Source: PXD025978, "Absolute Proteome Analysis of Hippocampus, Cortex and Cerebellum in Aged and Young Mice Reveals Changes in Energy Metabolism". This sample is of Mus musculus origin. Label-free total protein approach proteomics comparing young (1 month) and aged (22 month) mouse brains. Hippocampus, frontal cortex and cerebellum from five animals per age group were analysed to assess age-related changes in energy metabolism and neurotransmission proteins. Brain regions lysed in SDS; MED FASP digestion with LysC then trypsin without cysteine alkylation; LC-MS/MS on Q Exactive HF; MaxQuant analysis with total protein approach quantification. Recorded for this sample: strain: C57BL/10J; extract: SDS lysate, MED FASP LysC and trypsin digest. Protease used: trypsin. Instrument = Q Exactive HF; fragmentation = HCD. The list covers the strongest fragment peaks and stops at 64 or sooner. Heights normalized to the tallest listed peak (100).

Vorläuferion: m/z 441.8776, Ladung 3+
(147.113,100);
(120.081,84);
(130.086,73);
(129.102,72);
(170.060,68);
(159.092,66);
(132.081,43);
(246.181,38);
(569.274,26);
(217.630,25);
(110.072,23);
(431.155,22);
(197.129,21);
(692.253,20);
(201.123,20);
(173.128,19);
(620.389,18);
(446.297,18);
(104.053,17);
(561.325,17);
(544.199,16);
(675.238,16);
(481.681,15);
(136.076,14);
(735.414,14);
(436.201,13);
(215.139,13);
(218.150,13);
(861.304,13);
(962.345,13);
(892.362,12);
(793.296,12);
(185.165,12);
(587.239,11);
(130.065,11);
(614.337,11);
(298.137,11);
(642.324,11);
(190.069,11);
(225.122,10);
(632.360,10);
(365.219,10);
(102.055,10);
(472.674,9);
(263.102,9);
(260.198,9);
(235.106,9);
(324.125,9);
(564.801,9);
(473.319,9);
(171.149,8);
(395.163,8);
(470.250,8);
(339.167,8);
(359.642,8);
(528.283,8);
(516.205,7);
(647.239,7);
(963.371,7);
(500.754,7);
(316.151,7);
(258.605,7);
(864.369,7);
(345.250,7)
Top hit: WDRCMADTVVK
Reliability: confident
Elemental formula: C56H90N16O17S2; Calculated mass: 1322.6111 Da; Precursor error: -0.1 ppm; Bond coverage: 7 of 10; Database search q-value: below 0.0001; Protein: MICOS complex subunit Mic10 (Micos10, Q7TNS2); Organism: Mus musculus; Measured neutral mass: 1322.611 Da
Peaks accounted for: 104.053: imm(M) | 129.102: y1-H2O | 130.086: y1-NH3 | 147.113: y1 | 159.092: imm(W) | 173.128: y3^2 | 201.123: internal TV | 215.139: y4-NH3^2 | 246.181: y2 | 298.137: internal DTV-H2O | 316.151: internal DTV | 345.250: y3 | 431.155: b7-NH3^2 | 436.201: prec-NH3^3 | 446.297: y4 | 481.681: b8-NH3^2 | 544.199: b4-NH3 | 561.325: y5 | 569.274: y10^2 | 632.360: y6 | 675.238: b5-NH3 | 861.304: b7-NH3 | 962.345: b8-NH3